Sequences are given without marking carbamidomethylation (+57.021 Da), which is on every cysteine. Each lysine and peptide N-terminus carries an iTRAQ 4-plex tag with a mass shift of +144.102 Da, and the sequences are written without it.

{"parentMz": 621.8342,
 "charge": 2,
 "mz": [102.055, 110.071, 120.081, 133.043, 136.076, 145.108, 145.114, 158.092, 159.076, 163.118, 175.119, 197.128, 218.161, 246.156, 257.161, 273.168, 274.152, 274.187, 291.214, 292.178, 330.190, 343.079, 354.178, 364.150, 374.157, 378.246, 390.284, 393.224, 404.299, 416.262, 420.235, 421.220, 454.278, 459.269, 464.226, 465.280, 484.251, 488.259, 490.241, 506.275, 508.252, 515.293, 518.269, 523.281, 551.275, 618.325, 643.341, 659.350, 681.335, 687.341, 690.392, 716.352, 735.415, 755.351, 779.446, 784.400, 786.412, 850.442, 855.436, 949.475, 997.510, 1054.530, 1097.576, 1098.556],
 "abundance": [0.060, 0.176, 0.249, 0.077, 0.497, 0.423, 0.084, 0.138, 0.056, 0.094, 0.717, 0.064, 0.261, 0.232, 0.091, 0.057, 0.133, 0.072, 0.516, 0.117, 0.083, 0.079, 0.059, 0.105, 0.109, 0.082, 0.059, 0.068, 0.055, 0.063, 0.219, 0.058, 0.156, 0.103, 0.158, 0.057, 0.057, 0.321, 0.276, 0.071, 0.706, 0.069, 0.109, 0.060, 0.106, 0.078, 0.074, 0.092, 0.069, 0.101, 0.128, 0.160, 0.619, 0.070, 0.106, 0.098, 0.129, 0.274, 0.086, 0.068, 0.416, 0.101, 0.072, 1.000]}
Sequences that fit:
* TFDLYANVR	99%
Elemental formula: C54[13C]3H87N14[15N]O16; Calculated monoisotopic mass: 1241.6526 Da; Error: +1.0 ppm; Share of listed intensity explained: 48%; Backbone bonds with an ion: 7 of 8; Taxon: Mus musculus; Observed mass: 1241.654 Da; Order taken from the database: L4-Y5
Explained peaks: 120.08 [immonium F], 136.08 [immonium Y], 145.11 [intact tag], 158.09 [y1-NH3+], 175.12 [y1+], 218.16 [a1+], 246.16 [b1+], 257.16 [y2-NH3+], 274.19 [y2+], 393.22 [b2+], 459.27 [y4+], 490.24 [b3-H2O+], 508.25 [b3+], 735.42 [y6+], 784.40 [b5+], 850.44 [y7+], 855.44 [b6+], 997.51 [y8+]

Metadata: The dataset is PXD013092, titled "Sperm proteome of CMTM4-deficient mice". Biological source: Mus musculus. Conditions of this sample: material: sperm; itraq mix: Cmtm4 knockout and wild type. Proteolysis: trypsin. MS/MS acquired on Q Exactive.